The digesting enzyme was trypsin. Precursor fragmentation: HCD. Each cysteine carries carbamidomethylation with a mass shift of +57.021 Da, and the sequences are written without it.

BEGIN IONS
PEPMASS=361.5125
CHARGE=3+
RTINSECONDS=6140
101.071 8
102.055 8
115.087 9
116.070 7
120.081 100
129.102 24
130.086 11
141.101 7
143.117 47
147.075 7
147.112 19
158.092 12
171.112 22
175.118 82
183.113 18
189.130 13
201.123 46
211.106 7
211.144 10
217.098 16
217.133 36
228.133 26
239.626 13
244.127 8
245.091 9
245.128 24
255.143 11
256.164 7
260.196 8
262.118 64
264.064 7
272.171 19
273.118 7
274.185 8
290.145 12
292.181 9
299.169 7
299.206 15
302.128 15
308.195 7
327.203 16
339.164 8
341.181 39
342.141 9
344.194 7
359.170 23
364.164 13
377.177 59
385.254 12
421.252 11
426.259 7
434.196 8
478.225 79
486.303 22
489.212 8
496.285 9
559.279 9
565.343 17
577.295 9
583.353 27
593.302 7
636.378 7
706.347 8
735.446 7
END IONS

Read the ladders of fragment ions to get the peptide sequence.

The neutral mass of the precursor (m/z 361.5125, 3+) is 1081.516 Da.

y series, C-terminal end first, starting from the mass of water plus a proton (19.018):
y1 175.118: +156.100 = R
y2 290.145: +115.027 = D
y3 377.177: +87.032 = S
y4 478.225: +101.048 = T
y5 577.295: +99.070 = V
The whole peptide (MH+) lies 505.23 above the last y ion, matching a gap (residues unknown)

b series read N-terminus first; origin at a proton (1.007):
b2 262.118: +261.111 = perhaps F + N (order unknown)
b3 359.170: +97.052 = P
b? 706.347: +347.177 = a gap (residues unknown)
Step from the final b ion to the whole peptide (MH+ - H2O): 358.17 = a gap (residues unknown)

From b 359.170, y 577.295 and the neutral mass: 147.07 = F

Reading, N- to C-terminus: <261.111>PFVTSDR (unresolved stretches are given as masses).

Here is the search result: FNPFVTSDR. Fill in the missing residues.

Gap 261.111 -> FN (261.111)
Peptide mass: 1081.519 Da (calculated).

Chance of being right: 99%
Annotated peaks: 175.118 [y1], 290.145 [y2], 377.177 [y3], 478.225 [y4], 577.295 [y5], 262.118 [b2], 359.170 [b3], 706.347 [b6], 158.092 [y1-17], 273.118 [y2-17], 559.279 [y5-18], 245.091 [b2-17], 342.141 [b3-17], 489.212 [b4-17], 183.113 [internal VT-18], 201.123 [internal VT], 217.133 [internal PF-28], 245.128 [internal PF], 344.194 [internal PFV], 120.081 [immonium F]